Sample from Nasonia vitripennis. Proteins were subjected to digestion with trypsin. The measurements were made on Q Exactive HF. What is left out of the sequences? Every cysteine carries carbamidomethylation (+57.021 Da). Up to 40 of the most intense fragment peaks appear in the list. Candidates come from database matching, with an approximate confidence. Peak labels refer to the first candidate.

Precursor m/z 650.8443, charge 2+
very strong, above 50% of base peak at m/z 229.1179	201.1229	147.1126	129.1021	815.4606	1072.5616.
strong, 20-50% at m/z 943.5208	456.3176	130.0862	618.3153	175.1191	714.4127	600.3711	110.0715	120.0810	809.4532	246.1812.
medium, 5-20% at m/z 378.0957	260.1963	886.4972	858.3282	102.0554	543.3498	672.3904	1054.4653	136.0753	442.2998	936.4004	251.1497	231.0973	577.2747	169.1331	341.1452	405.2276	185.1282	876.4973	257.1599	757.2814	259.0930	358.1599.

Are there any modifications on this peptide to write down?
No, there is none to report.

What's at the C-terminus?
That is lysine (K).

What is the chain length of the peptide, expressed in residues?
Peptide length = 13 residues.

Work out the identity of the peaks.
E immonium	102.0554
y1-H2O	129.1021
y1-NH3	130.0862
y1	147.1126
a2	201.1229
b2	229.1179
int. EE-CO	231.0973
int. EE	259.0930
y2	260.1963
b3	358.1599
y4	456.3176
y5	543.3498
y6	600.3711
y7	714.4127
y8	815.4606
y9	886.4972
y10	943.5208
y11	1072.5616

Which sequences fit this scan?
1. VEEGATNGSPVIK: fairly high, 90%

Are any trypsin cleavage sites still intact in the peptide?
No missed sites.

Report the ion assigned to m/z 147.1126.
The ion y1 accounts for m/z 147.1126: the last residue (K), charge 1+.

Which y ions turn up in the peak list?
y1, y2, y4, y5, y6, y7, y8, y9, y10 and y11.